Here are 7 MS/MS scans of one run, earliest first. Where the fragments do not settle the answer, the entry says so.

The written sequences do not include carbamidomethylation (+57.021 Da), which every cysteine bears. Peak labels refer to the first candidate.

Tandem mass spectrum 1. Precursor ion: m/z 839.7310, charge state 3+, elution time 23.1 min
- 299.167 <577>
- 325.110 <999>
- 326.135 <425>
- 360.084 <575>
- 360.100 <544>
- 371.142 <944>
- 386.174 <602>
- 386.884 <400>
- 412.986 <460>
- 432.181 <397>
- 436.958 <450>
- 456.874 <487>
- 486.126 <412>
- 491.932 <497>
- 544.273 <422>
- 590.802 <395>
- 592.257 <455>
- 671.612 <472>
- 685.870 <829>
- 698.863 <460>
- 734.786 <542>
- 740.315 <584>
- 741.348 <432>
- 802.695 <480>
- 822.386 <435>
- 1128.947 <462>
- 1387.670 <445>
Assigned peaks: -
Proposed peptides: no peptide assigned
Neutral mass: 2516.171 Da

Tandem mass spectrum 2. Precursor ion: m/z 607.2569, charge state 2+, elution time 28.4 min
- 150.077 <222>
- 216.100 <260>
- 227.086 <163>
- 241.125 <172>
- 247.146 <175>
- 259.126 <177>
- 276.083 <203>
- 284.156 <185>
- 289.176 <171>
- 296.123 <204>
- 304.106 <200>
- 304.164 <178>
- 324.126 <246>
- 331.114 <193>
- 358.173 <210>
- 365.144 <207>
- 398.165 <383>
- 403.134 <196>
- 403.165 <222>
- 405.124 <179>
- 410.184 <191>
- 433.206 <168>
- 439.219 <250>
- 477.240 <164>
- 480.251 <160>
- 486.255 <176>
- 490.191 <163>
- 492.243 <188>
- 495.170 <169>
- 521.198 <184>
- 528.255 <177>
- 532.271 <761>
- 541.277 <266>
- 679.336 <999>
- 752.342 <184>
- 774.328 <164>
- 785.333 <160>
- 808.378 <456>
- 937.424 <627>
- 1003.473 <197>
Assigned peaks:
304.164: y_2 +ER
433.206: y_3 +E
532.271: y_4 +V
679.336: y_5 +F
808.378: y_6 +E
937.424: y_7 +E
Proposed peptides:
#1 EM[Oxidation]EEFVEER 0.99
Neutral mass: 1212.499 Da | Order not fixed by the main ion series: E1-M2, E8-R9

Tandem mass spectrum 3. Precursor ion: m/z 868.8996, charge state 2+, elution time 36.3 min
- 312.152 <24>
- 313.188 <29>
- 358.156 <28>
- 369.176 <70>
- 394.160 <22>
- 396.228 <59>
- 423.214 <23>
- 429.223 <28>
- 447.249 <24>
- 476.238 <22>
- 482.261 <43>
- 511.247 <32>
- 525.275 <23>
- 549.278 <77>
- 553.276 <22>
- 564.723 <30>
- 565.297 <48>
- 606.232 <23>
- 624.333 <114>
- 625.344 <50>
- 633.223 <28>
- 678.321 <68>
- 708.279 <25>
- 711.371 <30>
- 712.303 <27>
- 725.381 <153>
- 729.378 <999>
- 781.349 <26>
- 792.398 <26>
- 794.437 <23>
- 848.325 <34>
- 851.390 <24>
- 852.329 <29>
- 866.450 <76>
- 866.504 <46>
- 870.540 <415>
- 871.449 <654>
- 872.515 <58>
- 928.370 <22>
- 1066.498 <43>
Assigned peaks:
549.278: y_4
678.321: y_5 +E
1066.498: y_8 +QM[Oxidation]L
313.188: b_3 +LAQ
781.349: b_7-H2O
928.370: b_8-H2O
Proposed peptides:
#1 LAQDENQM[Oxidation]LENM[Oxidation]LR 0.90
Neutral mass: 1735.785 Da | Order not fixed by the main ion series: L1-Q3, D4-N6, Q7-L9, N11-R14

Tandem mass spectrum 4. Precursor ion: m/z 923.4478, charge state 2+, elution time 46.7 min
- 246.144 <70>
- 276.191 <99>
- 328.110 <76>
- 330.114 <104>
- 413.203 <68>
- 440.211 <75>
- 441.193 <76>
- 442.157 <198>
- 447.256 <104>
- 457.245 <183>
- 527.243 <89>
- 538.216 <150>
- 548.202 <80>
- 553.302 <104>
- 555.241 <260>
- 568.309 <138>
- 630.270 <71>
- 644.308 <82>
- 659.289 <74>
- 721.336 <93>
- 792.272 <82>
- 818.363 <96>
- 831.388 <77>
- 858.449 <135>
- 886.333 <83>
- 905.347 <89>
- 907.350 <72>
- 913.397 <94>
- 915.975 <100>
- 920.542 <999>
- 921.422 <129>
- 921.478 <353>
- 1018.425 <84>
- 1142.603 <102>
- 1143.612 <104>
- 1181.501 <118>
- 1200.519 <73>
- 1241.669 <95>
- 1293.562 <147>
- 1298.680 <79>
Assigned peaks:
858.449: y_8
1142.603: y_11 +GNI
1241.669: y_12 +V
1298.680: y_13 +G
548.202: b_5
330.114: b_3-H2O
1143.612: y_11 13C
Proposed peptides:
#1 EAM[Oxidation]EAGVGNIAIDVSEPK 0.60
Neutral mass: 1844.881 Da

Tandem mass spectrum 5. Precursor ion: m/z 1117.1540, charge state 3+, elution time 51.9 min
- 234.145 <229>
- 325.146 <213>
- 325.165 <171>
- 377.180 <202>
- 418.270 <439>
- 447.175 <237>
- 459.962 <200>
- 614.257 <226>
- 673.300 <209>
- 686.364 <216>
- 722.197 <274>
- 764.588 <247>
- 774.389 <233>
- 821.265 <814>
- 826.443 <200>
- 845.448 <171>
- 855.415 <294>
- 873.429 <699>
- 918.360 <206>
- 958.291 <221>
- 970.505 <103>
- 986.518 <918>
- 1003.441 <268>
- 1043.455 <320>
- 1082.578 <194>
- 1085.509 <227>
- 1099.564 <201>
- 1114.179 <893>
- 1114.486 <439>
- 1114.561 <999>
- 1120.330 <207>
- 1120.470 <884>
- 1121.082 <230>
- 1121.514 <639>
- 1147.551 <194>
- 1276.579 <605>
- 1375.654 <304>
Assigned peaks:
234.145: y_2 +SK
418.270: y_4 +AI
1147.551: y_11
1276.579: y_12 +E
1375.654: y_13 +V
673.300: b_12++
Proposed peptides:
#1 SLGLSDHDEYDLDGDNNNVEADDGEELAISK 0.60
Neutral mass: 3348.440 Da

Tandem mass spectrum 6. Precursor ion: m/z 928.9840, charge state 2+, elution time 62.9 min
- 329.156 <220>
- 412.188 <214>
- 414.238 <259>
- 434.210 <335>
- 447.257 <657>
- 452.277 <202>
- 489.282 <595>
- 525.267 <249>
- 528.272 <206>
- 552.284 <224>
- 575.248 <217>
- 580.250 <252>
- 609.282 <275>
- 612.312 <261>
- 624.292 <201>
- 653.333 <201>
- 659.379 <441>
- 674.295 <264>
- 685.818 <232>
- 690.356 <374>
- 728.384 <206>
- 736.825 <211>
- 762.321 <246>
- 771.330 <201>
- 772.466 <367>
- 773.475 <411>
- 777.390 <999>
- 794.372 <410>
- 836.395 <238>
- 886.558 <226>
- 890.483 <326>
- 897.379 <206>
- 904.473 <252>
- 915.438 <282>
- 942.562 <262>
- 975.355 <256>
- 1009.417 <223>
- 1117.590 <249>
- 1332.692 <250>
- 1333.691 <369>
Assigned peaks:
489.282: y_4
659.379: y_6 +GL
772.466: y_7 +L
942.562: y_9 +GI
1332.692: y_12 +M[Oxidation]NE
412.188: b_3 +FTY
525.267: b_4 +L
897.379: b_7-H2O
1333.691: y_12 13C
Proposed peptides:
#1 FTYLM[Oxidation]NEGILGLSNLR 0.90
Neutral mass: 1855.953 Da | Order not fixed by the main ion series: F1-Y3, M5-E7, G8-I9, G11-L12, S13-R16

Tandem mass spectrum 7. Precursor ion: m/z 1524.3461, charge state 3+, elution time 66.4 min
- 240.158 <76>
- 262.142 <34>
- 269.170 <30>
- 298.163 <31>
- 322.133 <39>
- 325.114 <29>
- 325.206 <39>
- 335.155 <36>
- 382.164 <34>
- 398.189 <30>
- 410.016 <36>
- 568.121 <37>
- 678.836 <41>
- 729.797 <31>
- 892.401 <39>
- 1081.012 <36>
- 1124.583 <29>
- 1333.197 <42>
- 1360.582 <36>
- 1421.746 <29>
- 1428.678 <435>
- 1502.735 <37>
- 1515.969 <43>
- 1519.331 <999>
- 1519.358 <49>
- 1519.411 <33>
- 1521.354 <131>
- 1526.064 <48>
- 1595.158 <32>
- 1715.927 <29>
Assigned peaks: -
Proposed peptides: no reliable match
Neutral mass: 4570.016 Da

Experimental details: The sample is from Arabidopsis thaliana. Conditions of this sample: extract: IgG bead affinity purification, in-gel tryptic digest. Proteolysis: trypsin. Mass spectrometer used: maXis.